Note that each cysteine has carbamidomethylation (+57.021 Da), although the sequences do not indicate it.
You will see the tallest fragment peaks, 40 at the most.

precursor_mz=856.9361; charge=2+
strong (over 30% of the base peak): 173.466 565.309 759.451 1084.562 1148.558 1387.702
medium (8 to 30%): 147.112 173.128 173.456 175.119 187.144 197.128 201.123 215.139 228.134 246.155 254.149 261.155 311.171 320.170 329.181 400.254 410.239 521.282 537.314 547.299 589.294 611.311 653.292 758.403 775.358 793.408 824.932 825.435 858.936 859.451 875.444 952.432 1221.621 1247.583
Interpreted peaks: 147.112 y1 +K | 261.155 y3 +GG | 653.292 y7 | 952.432 y10 +IAD | 1148.558 y12 +PV | 228.134 b3 +AGV | 329.181 b4 +T | 565.309 b6 +VH | 589.294 y7-CH4SO | 775.358 y9-CH4SO | 1084.562 y12-CH4SO | 1221.621 y13-CH4SO | 311.171 b4-H2O | 410.239 b5-H2O | 547.299 b6-H2O | 537.314 a6 | 824.932 precursor-CH4SO(2+) | 825.435 precursor-CH4SO(2+)+i
Candidate: AGVTVHPVIADSGTM(ox)GGK
Reliability: good
Molecular formula: C72H121N21O25S; Monoisotopic mass: 1711.8563 Da; Cleavages seen: 7 of 17; Measured neutral mass: 1711.858 Da; Stretches of unproven order: A1-V3, V5-H6, P7-V8, I9-D11, S12-M15

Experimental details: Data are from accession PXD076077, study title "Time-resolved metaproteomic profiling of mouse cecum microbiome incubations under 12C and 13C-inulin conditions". Enzyme: trypsin. The mass spectrometer used was Orbitrap Fusion, with HCD as the fragmentation method.